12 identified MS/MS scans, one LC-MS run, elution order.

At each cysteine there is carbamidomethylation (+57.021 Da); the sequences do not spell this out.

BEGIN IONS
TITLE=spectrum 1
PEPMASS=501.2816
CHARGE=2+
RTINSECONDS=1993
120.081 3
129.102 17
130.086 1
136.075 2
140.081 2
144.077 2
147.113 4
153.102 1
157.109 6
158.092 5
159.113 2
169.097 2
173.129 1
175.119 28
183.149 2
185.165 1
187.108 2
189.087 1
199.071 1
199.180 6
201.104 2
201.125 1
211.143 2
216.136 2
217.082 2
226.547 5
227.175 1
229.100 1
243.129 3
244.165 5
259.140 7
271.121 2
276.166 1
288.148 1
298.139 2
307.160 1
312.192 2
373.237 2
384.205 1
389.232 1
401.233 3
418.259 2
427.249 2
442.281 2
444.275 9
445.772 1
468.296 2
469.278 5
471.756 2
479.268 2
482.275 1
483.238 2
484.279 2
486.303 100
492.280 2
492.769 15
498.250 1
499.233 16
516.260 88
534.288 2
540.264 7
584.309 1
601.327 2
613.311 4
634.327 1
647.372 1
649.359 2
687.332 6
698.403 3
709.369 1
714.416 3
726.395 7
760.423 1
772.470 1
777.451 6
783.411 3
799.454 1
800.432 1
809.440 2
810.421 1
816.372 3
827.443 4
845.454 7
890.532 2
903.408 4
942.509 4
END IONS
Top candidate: RMIDPLTR, 99%
Calculated mass: 1000.5488 Da
Error: -0.1 ppm
Species: Fervidobacterium pennivorans
Order taken from the database: none
Fragment annotation: 157.109 -> y1-18 | 158.092 -> y1-17 | 175.119 -> y1 | 183.149 -> internal PL-28 | 211.143 -> internal PL | 259.140 -> y2-17 | 271.121 -> b2-17 | 276.166 -> y2 | 288.148 -> b2 | 307.160 -> b5^2 | 312.192 -> internal PLT | 373.237 -> a3 | 384.205 -> b3-17 | 401.233 -> b3 | 468.296 -> y4-18 | 469.278 -> y4-17 | 486.303 -> y4 | 492.280 -> prec-18^2 | 492.769 -> prec-17^2 | 498.250 -> b4-18 | 499.233 -> b4-17 | 516.260 -> b4 | 584.309 -> y5-17 | 601.327 -> y5 | 613.311 -> b5 | 698.403 -> a6 | 709.369 -> b6-17 | 714.416 -> y6 | 726.395 -> b6 | 799.454 -> a7 | 809.440 -> b7-18 | 810.421 -> b7-17 | 827.443 -> b7 | 845.454 -> y7

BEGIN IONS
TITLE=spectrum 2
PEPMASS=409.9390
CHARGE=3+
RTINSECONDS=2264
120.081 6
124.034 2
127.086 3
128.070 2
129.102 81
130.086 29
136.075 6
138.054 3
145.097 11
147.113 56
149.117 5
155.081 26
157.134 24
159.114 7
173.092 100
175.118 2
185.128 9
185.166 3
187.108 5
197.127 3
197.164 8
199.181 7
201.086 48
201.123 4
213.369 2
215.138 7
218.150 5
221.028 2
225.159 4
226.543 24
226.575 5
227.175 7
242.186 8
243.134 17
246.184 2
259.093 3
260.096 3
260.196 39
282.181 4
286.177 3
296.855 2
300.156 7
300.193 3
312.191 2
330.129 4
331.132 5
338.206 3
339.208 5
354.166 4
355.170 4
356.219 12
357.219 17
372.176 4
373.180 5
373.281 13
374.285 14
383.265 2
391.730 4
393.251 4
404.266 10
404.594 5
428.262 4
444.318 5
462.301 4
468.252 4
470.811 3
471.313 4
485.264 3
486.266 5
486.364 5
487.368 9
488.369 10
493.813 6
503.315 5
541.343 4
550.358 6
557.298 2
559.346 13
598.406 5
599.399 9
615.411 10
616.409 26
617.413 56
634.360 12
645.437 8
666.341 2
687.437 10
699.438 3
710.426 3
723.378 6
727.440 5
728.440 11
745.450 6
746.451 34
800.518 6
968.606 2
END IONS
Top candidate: KLSVIKDAILK, 99%
Calculated mass: 1226.7962 Da
Error: -0.8 ppm
Species: Fervidobacterium pennivorans
Order taken from the database: S3-V4
Fragment annotation: 129.102 -> y1-18 | 130.086 -> y1-17 | 147.113 -> y1 | 225.159 -> b2-17 | 242.186 -> b2 | 260.196 -> y2 | 282.181 -> internal LSV-18 | 300.156 -> internal DAI | 300.193 -> internal LSV | 312.191 -> b3-17 | 373.281 -> y3 | 404.266 -> prec-17^3 | 428.262 -> b8^2 | 444.318 -> y4 | 493.813 -> y9^2 | 541.343 -> b10^2 | 550.358 -> y10^2 | 559.346 -> y5 | 687.437 -> y6 | 800.518 -> y7 | 968.606 -> b9

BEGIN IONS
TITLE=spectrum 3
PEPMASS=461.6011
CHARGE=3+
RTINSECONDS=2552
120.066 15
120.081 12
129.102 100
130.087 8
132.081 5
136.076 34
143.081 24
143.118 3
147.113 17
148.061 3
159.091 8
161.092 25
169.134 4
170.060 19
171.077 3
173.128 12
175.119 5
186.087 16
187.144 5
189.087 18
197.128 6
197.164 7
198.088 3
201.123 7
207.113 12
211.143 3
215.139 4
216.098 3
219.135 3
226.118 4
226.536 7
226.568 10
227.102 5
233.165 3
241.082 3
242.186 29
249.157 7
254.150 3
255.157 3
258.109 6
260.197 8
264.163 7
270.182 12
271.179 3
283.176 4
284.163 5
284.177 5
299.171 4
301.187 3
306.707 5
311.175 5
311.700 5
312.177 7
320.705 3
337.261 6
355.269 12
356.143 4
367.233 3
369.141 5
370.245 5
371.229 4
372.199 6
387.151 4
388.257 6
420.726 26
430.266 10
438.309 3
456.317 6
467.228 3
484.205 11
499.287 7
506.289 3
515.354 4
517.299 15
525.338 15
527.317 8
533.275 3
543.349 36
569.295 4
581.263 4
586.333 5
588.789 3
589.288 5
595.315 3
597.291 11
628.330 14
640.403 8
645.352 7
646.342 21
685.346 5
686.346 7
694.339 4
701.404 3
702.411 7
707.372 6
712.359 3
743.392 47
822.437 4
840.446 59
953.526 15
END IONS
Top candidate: STLKLPPEEQLK, 99%
Calculated mass: 1381.7817 Da
Error: -0.2 ppm
Species: Fervidobacterium pennivorans
Order taken from the database: S1-T2, L3-K4
Fragment annotation: 129.102 -> y1-18 | 130.087 -> y1-17 | 147.113 -> y1 | 161.092 -> a2 | 171.077 -> b2-18 | 189.087 -> b2 | 242.186 -> y2-18 | 260.197 -> y2 | 284.163 -> b3-18 | 311.700 -> b6-18^2 | 320.705 -> b6^2 | 355.269 -> internal LKL | 356.143 -> internal PEE | 369.141 -> internal EEQ-18 | 370.245 -> y3-18 | 371.229 -> y3-17 | 372.199 -> y6^2 | 387.151 -> internal EEQ | 388.257 -> y3 | 420.726 -> y7^2 | 430.266 -> b4 | 456.317 -> internal TLKL | 484.205 -> internal PEEQ | 499.287 -> y4-18 | 515.354 -> a5 | 517.299 -> y4 | 525.338 -> b5-18 | 543.349 -> b5 | 597.291 -> internal PEEQL | 628.330 -> y5-18 | 640.403 -> b6 | 646.342 -> y5 | 694.339 -> internal PPEEQL | 743.392 -> y6 | 822.437 -> y7-18 | 840.446 -> y7 | 953.526 -> y8

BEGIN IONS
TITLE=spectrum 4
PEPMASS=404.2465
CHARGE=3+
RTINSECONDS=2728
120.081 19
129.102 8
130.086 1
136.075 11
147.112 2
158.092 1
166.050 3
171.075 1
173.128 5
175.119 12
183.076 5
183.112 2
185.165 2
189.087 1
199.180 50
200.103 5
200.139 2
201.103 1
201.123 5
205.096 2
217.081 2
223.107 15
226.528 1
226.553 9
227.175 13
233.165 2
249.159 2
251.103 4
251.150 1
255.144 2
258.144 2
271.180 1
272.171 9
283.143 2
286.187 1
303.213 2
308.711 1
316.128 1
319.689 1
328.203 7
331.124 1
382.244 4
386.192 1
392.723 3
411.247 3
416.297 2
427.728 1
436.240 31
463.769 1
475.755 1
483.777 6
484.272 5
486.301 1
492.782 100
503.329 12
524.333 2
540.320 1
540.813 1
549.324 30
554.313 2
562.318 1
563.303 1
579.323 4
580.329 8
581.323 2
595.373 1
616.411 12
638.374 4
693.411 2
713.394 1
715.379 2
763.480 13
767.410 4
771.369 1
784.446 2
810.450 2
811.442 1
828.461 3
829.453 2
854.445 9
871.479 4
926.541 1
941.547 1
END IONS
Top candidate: LLLSENLRPR, 99%
Calculated mass: 1209.7194 Da
Error: -1.4 ppm
Species: Fervidobacterium pennivorans
Order taken from the database: L7-R8
Fragment annotation: 158.092 -> y1-17 | 173.128 -> internal LS-28 | 175.119 -> y1 | 183.112 -> internal LS-18 | 189.087 -> internal SE-28 | 199.180 -> a2 | 201.123 -> internal LS | 217.081 -> internal SE | 227.175 -> b2 | 255.144 -> y2-17 | 271.180 -> y4^2 | 272.171 -> y2 | 319.689 -> y5-17^2 | 328.203 -> y5^2 | 331.124 -> internal SEN | 392.723 -> y6^2 | 411.247 -> y3-17 | 427.728 -> y7-17^2 | 436.240 -> y7^2 | 483.777 -> y8-18^2 | 484.272 -> y8-17^2 | 492.782 -> y8^2 | 524.333 -> y4-17 | 540.320 -> y9-18^2 | 540.813 -> y9-17^2 | 549.324 -> y9^2 | 638.374 -> y5-17 | 767.410 -> y6-17 | 784.446 -> y6 | 854.445 -> y7-17 | 871.479 -> y7
Looks chimeric with: AQSYFLSIKR (3+, m/z 404.90): 200.103 -> b2 | 303.213 -> y2 | 416.297 -> y3 | 503.329 -> y4 | 616.411 -> y5 | 763.480 -> y6 | 926.541 -> y7

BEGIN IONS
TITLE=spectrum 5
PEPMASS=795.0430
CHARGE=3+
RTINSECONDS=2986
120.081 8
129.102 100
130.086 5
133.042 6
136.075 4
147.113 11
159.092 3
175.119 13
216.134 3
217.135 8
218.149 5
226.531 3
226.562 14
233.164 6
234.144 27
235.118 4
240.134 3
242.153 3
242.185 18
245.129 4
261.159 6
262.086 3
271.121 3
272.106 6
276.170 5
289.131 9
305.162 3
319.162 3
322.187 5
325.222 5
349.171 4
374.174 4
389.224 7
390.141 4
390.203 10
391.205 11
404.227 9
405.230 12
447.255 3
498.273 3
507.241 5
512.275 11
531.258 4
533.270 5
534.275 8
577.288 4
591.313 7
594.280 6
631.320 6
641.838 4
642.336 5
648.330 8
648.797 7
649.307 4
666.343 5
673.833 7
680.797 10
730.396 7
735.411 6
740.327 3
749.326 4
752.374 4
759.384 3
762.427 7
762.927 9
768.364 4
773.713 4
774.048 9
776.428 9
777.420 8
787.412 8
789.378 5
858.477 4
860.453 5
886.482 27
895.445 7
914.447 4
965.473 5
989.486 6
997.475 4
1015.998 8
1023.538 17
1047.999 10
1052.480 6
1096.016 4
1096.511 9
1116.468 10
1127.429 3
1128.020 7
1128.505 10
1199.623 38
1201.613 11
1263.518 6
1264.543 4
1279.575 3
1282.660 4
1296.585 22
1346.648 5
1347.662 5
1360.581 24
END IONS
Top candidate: KCTGALVGVHPFGGFNM(+15.99)SGTDSK, 99%
Calculated mass: 2382.1097 Da
Error: -1.0 ppm
Species: Fervidobacterium pennivorans
Order taken from the database: G4-L6, G13-M17, G19-T20
Fragment annotation: 120.081 -> imm(F) | 129.102 -> y1-18 | 130.086 -> y1-17 | 133.042 -> imm(C(cam)) | 147.113 -> y1 | 216.134 -> y2-18 | 234.144 -> y2 | 271.121 -> b2-18 | 272.106 -> b2-17 | 289.131 -> b2 | 349.171 -> y3 | 507.241 -> y5 | 512.275 -> b10^2 | 594.280 -> y6 | 631.320 -> b6 | 648.797 -> y13-64^2 | 680.797 -> y13^2 | 730.396 -> b7 | 740.327 -> y14-18^2 | 749.326 -> y14^2 | 773.713 -> prec-64^3 | 774.048 -> prec-64^3 isotope | 787.412 -> b8 | 789.378 -> prec-17^3 | 886.482 -> b9 | 965.473 -> y20-64^2 | 997.475 -> y20^2 | 1015.998 -> y21-64^2 | 1023.538 -> b10 | 1047.999 -> y21^2 | 1096.016 -> y22-64^2 | 1096.511 -> y22-64^2 isotope | 1116.468 -> y11 | 1128.020 -> y22^2 | 1263.518 -> y12 | 1296.585 -> y13-64 | 1360.581 -> y13

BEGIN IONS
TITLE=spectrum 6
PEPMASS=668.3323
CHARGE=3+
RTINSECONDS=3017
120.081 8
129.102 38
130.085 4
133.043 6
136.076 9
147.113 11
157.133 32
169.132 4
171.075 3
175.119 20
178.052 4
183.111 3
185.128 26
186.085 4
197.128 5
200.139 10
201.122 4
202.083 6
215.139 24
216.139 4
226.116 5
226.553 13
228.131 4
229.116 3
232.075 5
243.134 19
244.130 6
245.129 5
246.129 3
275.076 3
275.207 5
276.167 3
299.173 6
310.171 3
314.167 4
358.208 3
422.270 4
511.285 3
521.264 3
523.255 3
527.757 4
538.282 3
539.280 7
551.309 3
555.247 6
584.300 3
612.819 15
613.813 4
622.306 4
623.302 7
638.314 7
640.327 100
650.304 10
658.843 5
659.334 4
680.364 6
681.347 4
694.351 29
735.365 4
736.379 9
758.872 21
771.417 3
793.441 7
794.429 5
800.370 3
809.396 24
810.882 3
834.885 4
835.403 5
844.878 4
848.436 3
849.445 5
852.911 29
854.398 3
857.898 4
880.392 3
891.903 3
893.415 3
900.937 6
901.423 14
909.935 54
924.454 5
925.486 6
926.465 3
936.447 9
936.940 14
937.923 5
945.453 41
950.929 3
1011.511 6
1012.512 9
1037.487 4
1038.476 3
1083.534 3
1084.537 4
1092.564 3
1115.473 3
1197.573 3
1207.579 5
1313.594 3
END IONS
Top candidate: IANSTEYGLTGSLYSRDR, 99%
Calculated mass: 2001.9756 Da
Error: -0.3 ppm
Species: Fervidobacterium pennivorans
Order taken from the database: G8-D17
Fragment annotation: 136.076 -> imm(Y) | 157.133 -> a2 | 175.119 -> y1 | 185.128 -> b2 | 299.173 -> b3 | 612.819 -> y11^2 | 694.351 -> y12^2 | 758.872 -> y13^2 | 809.396 -> y14^2 | 852.911 -> y15^2 | 900.937 -> y16-18^2 | 901.423 -> y16-17^2 | 909.935 -> y16^2 | 936.447 -> y8-17 | 936.940 -> y17-17^2 | 945.453 -> y17^2

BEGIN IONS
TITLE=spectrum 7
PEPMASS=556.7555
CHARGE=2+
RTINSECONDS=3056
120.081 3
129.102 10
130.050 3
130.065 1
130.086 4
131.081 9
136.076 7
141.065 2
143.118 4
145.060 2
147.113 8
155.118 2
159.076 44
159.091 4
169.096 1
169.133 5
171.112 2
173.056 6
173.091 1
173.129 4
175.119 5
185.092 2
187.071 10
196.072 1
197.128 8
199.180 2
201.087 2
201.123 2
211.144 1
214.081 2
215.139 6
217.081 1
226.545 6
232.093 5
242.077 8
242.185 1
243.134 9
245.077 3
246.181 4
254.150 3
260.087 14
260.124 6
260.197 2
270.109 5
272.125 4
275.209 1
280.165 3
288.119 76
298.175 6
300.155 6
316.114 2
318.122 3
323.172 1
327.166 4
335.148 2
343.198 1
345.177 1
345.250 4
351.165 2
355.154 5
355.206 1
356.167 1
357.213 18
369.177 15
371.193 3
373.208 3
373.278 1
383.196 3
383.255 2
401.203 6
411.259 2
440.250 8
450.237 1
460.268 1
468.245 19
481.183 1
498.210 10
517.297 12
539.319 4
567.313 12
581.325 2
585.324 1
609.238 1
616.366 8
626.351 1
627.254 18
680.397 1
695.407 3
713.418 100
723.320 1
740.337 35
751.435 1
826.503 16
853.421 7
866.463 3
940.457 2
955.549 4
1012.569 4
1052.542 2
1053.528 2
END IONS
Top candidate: DGSILEYCR, 99%
Calculated mass: 1111.4968 Da
Error: -0.3 ppm
Species: Fervidobacterium pennivorans
Order taken from the database: D1-G2
Fragment annotation: 136.076 -> imm(Y) | 145.060 -> a2 | 173.056 -> b2 | 175.119 -> y1 | 232.093 -> a3 | 242.077 -> b3-18 | 260.087 -> b3 | 318.122 -> y2-17 | 335.148 -> y2 | 468.245 -> b5-18 | 481.183 -> y3-17 | 498.210 -> y3 | 609.238 -> y4-18 | 627.254 -> y4 | 740.337 -> y5 | 853.421 -> y6 | 940.457 -> y7
Looks chimeric with: TGELPVGDVVK (2+, m/z 557.31): 147.113 -> y1 | 159.076 -> b2 | 246.181 -> y2 | 288.119 -> b3 | 345.250 -> y3 | 401.203 -> b4 | 517.297 -> y5 | 616.366 -> y6 | 713.418 -> y7 | 826.503 -> y8 | 955.549 -> y9 | 1012.569 -> y10

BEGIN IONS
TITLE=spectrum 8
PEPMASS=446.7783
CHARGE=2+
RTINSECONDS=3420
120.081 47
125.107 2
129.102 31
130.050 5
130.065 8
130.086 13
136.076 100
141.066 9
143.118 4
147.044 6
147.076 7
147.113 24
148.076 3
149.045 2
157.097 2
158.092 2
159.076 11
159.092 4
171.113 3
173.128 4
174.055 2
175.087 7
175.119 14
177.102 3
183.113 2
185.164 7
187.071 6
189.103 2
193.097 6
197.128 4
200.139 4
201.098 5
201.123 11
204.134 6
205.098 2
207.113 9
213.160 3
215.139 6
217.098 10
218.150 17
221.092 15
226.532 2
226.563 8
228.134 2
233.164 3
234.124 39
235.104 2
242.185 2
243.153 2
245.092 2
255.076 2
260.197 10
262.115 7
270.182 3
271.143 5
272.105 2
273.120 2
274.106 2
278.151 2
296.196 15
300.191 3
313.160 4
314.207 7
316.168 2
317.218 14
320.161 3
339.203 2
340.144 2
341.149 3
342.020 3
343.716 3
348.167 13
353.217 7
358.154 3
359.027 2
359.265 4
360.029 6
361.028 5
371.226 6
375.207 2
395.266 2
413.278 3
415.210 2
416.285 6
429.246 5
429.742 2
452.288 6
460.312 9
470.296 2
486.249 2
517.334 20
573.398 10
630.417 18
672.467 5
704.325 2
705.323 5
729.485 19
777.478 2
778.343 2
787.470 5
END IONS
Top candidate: YGVITVLK, 99%
Calculated mass: 891.5430 Da
Error: -1.0 ppm
Species: Fervidobacterium pennivorans
Order taken from the database: none
Fragment annotation: 129.102 -> y1-18 | 130.086 -> y1-17 | 136.076 -> imm(Y) | 147.113 -> y1 | 193.097 -> a2 | 221.092 -> b2 | 242.185 -> y2-18 | 260.197 -> y2 | 270.182 -> internal GVI | 296.196 -> internal VIT-18 | 314.207 -> internal VIT | 320.161 -> b3 | 359.265 -> y3 | 371.226 -> internal GVIT | 413.278 -> internal VITV | 460.312 -> y4 | 573.398 -> y5 | 672.467 -> y6 | 729.485 -> y7
Looks chimeric with: NFLTVVAK (2+, m/z 446.27): 218.150 -> y2 | 317.218 -> y3 | 416.285 -> y4 | 517.334 -> y5 | 630.417 -> y6

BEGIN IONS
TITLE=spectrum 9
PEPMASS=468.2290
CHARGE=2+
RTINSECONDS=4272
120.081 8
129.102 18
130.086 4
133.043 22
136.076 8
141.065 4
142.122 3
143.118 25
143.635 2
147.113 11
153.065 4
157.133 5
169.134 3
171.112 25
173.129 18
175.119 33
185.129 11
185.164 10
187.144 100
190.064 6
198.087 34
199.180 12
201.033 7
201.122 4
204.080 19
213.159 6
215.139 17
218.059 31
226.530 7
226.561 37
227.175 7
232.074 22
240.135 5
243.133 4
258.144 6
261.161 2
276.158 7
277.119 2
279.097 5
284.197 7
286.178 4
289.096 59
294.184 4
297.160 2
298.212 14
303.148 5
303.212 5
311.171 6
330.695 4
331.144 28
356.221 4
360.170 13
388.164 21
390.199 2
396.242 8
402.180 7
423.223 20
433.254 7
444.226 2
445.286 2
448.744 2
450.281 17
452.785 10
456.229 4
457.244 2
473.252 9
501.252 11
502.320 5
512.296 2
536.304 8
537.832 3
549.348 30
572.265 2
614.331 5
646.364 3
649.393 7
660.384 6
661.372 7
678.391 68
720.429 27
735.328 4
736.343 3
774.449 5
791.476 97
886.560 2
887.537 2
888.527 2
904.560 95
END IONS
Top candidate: SIYDYFK, 90%
Calculated mass: 934.4436 Da
Error: -0.2 ppm
Species: Fervidobacterium pennivorans
Order taken from the database: S1-I2
Fragment annotation: 120.081 -> imm(F) | 129.102 -> y1-18 | 130.086 -> y1-17 | 136.076 -> imm(Y) | 147.113 -> y1 | 173.129 -> a2 | 201.122 -> b2 | 294.184 -> y2 | 457.244 -> y3 | 572.265 -> y4 | 735.328 -> y5
Looks chimeric with: IGCAVIIEVFKR (3+, m/z 468.94): 171.112 -> b2 | 175.119 -> y1 | 303.212 -> y2 | 331.144 -> b3 | 402.180 -> b4 | 450.281 -> y3 | 549.348 -> y4 | 614.331 -> b6 | 678.391 -> y5 | 791.476 -> y6 | 904.560 -> y7

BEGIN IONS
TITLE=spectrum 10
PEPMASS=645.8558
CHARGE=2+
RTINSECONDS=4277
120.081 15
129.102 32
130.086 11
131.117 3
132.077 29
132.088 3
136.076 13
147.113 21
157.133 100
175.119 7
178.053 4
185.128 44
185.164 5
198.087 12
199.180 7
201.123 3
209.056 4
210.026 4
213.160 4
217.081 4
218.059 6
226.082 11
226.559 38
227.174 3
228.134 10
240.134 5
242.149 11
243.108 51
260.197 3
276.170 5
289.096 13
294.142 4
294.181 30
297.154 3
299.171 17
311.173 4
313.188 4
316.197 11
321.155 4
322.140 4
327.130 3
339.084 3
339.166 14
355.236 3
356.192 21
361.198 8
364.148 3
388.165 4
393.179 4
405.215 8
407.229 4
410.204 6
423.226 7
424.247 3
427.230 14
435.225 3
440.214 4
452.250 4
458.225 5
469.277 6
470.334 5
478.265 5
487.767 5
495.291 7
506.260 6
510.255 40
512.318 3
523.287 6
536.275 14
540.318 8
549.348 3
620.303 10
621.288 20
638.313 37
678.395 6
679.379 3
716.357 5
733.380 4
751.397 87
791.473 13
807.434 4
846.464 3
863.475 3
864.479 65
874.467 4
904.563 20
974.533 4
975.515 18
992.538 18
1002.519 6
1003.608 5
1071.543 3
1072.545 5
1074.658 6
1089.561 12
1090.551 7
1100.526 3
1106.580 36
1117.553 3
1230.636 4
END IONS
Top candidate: ALNQLLQSEFK, 99%
Calculated mass: 1289.6980 Da
Error: -0.7 ppm
Species: Fervidobacterium pennivorans
Order taken from the database: A1-L2
Fragment annotation: 120.081 -> imm(F) | 129.102 -> y1-18 | 130.086 -> y1-17 | 147.113 -> y1 | 157.133 -> a2 | 185.128 -> b2 | 199.180 -> internal LL-28 | 217.081 -> internal SE | 227.174 -> internal LL | 228.134 -> internal LN | 242.149 -> internal QL | 243.108 -> internal NQ | 276.170 -> y2-18 | 294.181 -> y2 | 299.171 -> b3 | 355.236 -> internal QLL | 356.192 -> internal LNQ | 364.148 -> internal SEF | 405.215 -> y3-18 | 410.204 -> b4-17 | 423.226 -> y3 | 427.230 -> b4 | 458.225 -> internal LQSE | 469.277 -> internal LNQL | 487.767 -> y8-18^2 | 510.255 -> y4 | 512.318 -> a5 | 523.287 -> b5-17 | 540.318 -> b5 | 620.303 -> y5-18 | 621.288 -> y5-17 | 638.313 -> y5 | 733.380 -> y6-18 | 751.397 -> y6 | 846.464 -> y7-18 | 864.479 -> y7 | 974.533 -> y8-18 | 975.515 -> y8-17 | 992.538 -> y8 | 1089.561 -> y9-17 | 1106.580 -> y9

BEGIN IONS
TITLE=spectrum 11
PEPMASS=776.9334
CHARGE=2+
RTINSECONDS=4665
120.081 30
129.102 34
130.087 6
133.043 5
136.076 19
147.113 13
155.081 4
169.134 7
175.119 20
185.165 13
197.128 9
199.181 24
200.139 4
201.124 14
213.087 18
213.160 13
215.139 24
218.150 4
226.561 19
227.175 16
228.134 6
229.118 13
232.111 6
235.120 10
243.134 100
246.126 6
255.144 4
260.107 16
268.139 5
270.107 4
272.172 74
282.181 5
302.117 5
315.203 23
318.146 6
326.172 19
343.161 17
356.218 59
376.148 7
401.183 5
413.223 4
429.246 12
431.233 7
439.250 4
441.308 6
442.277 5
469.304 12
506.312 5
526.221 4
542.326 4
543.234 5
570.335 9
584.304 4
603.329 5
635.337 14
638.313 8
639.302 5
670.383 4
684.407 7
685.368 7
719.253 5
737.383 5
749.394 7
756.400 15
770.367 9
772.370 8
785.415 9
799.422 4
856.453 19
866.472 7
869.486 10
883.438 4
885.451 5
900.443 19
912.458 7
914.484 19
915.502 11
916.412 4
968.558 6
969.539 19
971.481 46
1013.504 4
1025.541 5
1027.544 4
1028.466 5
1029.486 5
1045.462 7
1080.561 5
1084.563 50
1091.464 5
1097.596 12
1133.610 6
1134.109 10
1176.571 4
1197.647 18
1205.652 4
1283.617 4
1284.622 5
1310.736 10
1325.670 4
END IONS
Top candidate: IELIIADDQLNPAK, 99%
Calculated mass: 1551.8508 Da
Error: +0.9 ppm
Species: Fervidobacterium pennivorans
Order taken from the database: I1-E2
Fragment annotation: 129.102 -> y1-18 | 130.087 -> y1-17 | 147.113 -> y1 | 200.139 -> y2-18 | 201.124 -> y2-17 | 215.139 -> a2 | 218.150 -> y2 | 243.134 -> b2 | 315.203 -> y3 | 356.218 -> b3 | 429.246 -> y4 | 441.308 -> a4 | 469.304 -> b4 | 542.326 -> y5 | 670.383 -> y6 | 785.415 -> y7 | 900.443 -> y8 | 971.481 -> y9 | 1084.563 -> y10 | 1197.647 -> y11 | 1310.736 -> y12
Looks chimeric with: INDLQLGDIEGIPR (2+, m/z 776.92): 175.119 -> y1 | 228.134 -> b2 | 272.172 -> y2 | 343.161 -> b3 | 442.277 -> y4 | 584.304 -> b5 | 684.407 -> y6 | 856.453 -> y8 | 969.539 -> y9 | 1097.596 -> y10

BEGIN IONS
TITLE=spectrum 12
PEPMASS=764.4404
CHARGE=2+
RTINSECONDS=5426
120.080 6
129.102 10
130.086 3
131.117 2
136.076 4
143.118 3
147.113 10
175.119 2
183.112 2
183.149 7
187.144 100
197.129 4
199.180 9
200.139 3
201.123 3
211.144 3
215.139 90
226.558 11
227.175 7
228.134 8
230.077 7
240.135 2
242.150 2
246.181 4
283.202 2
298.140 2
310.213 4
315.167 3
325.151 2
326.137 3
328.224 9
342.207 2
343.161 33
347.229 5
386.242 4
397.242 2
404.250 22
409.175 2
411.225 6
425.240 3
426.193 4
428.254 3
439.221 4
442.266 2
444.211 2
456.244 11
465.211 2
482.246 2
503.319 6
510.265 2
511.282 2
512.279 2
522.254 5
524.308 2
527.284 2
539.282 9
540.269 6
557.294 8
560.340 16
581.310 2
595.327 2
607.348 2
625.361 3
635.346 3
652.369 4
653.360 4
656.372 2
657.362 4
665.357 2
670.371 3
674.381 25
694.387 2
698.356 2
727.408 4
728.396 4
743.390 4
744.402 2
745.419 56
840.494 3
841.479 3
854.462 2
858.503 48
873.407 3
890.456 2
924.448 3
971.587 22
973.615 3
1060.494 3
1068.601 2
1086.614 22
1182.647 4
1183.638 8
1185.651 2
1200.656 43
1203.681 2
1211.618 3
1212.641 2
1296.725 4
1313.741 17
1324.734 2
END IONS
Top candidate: TLINDLLANGVGTVK, 99%
Calculated mass: 1526.8668 Da
Error: -0.4 ppm
Species: Fervidobacterium pennivorans
Order taken from the database: T1-L2
Fragment annotation: 129.102 -> y1-18 | 130.086 -> y1-17 | 147.113 -> y1 | 183.112 -> internal TV-18 | 187.144 -> a2 | 197.129 -> b2-18 | 199.180 -> internal LI-28 | 200.139 -> internal IN-28 | 201.123 -> internal TV | 215.139 -> b2 | 227.175 -> internal LI | 228.134 -> internal IN | 230.077 -> internal ND | 246.181 -> y2 | 310.213 -> b3-18 | 315.167 -> internal GVGT | 328.224 -> b3 | 343.161 -> internal IND | 347.229 -> y3 | 386.242 -> y4-18 | 404.250 -> y4 | 425.240 -> b4-17 | 442.266 -> b4 | 456.244 -> internal LIND | 503.319 -> y5 | 539.282 -> b5-18 | 540.269 -> b5-17 | 557.294 -> b5 | 560.340 -> y6 | 652.369 -> b6-18 | 656.372 -> y7-18 | 670.371 -> b6 | 674.381 -> y7 | 727.408 -> y8-18 | 728.396 -> y8-17 | 745.419 -> y8 | 840.494 -> y9-18 | 841.479 -> y9-17 | 858.503 -> y9 | 971.587 -> y10 | 1068.601 -> y11-18 | 1086.614 -> y11 | 1182.647 -> y12-18 | 1183.638 -> y12-17 | 1200.656 -> y12 | 1296.725 -> y13-17 | 1313.741 -> y13

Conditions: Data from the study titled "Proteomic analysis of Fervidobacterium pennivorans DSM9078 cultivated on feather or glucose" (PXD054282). Sample origin: Fervidobacterium pennivorans DSM 9078. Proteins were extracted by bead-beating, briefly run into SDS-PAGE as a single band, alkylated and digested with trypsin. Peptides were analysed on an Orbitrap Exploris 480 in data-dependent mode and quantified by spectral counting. Sample details: strain: DSM 9078; genome: CP003260. The peptides come from proteins digested with trypsin. The instrument used was Orbitrap Exploris 480.